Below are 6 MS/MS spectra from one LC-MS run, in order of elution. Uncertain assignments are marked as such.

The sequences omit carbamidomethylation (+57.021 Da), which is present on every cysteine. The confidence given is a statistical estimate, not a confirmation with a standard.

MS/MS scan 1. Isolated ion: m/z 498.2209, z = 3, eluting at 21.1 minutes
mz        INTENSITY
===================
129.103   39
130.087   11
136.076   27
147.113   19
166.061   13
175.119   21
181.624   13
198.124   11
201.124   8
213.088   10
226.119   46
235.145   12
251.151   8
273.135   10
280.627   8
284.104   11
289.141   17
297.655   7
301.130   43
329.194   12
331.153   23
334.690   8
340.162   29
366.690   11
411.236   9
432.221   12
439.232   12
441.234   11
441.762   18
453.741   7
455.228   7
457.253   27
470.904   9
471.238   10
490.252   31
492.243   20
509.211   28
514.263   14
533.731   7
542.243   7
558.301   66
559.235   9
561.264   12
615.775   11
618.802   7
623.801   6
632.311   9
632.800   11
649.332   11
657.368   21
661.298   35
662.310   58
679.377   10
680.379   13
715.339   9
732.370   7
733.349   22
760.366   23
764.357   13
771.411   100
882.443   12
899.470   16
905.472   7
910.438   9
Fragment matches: no ion series assigned
Interpretation: unassigned

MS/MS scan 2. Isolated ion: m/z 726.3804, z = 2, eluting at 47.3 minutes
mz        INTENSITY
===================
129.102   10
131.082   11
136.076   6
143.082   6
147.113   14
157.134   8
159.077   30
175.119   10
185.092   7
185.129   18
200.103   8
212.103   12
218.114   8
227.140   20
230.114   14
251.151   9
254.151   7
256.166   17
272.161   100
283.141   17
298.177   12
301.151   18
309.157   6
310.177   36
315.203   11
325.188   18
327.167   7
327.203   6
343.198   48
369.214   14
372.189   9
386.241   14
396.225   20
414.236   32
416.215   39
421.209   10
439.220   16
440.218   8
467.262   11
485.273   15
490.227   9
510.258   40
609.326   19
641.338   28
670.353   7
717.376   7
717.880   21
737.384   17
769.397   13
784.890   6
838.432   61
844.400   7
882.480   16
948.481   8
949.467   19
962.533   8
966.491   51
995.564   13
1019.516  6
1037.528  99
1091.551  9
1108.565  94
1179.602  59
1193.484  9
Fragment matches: no ion series assigned
Interpretation: no confident match
Some peaks fit a peptide that may have been co-isolated: SALAAAQTQVAEYK (2+, m/z 725.88): y1 147.113, b2 159.077, b3 272.161, y2 310.177, b4 343.198, b5 414.236, y3 439.220, b6 485.273, y4 510.258, y5 609.326, y6 737.384, y7 838.432, y8 966.491, y9 1037.528, y10 1108.565, y11 1179.602

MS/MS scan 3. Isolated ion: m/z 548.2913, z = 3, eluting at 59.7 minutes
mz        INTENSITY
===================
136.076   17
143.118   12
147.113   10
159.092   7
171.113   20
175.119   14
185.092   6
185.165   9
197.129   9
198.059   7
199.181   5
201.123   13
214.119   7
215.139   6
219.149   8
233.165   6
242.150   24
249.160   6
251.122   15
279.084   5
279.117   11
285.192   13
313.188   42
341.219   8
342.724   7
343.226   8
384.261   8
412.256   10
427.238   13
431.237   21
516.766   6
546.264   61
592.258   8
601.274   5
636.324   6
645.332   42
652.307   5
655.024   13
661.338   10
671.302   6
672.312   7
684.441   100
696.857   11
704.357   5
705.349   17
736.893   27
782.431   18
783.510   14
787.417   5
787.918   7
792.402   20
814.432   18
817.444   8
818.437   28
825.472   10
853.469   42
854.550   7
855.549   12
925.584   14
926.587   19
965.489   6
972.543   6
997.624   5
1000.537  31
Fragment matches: no ion series assigned
Interpretation: unidentified
Some peaks fit a peptide that may have been co-isolated: VAAAVPVIISR (2+, m/z 548.35): b2 171.113, y1 175.119, b3 242.150, b4 313.188, b5 412.256, y6 684.441, y7 783.510, y8 854.550, y9 925.584

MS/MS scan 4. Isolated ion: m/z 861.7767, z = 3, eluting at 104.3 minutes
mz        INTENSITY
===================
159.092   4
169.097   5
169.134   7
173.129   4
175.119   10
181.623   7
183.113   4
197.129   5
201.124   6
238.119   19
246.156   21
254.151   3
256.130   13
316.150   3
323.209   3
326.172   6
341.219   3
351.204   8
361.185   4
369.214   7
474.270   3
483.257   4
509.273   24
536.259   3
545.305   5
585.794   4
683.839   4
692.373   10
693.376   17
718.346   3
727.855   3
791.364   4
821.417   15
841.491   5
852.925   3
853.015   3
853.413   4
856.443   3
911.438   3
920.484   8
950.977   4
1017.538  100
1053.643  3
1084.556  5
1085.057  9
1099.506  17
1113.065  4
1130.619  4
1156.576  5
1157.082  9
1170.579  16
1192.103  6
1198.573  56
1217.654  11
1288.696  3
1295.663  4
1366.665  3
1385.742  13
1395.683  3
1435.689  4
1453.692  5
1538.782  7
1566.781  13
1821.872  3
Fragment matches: no ion series assigned
Interpretation: no confident match

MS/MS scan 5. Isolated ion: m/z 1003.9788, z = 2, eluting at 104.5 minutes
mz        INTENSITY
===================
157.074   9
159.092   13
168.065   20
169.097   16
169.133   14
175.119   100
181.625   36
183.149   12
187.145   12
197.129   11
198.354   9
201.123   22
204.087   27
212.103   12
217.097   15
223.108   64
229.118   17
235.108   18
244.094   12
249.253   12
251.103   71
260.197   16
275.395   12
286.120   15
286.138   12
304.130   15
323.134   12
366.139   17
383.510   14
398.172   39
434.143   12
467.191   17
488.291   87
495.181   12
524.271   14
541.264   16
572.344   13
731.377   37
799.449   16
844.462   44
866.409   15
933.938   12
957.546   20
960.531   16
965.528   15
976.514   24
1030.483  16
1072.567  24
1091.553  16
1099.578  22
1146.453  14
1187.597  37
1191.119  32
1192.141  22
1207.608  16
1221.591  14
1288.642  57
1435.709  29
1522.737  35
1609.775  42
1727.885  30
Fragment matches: no ion series assigned
Interpretation: no peptide assigned

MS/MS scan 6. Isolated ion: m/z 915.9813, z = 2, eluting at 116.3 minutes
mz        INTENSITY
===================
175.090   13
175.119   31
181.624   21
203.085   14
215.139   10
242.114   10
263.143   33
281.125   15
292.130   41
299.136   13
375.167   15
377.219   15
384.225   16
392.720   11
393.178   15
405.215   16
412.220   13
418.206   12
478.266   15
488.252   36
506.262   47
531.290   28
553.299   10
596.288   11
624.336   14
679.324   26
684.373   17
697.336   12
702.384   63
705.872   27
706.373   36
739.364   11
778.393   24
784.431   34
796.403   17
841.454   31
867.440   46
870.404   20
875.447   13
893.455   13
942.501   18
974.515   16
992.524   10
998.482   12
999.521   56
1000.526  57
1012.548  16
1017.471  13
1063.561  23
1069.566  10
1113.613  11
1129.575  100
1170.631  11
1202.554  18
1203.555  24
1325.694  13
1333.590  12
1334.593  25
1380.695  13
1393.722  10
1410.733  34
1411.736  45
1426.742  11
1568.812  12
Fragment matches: no ion series assigned
Interpretation: not identified

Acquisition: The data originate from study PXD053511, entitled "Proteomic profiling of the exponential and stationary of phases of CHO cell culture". Taxonomy: Cricetulus griseus. Conditions of this sample: strain: CHO-K1GS (non-antibody producing); material: cell pellet; medium: CD FortiCHO with 4 mM L-glutamine; treatment: cycloheximide before harvest; dose: 100 µg/ml for 5 min; time: 96 h (exponential phase). Enzymatic digestion was performed using trypsin. Run on Orbitrap Eclipse, fragmented with HCD.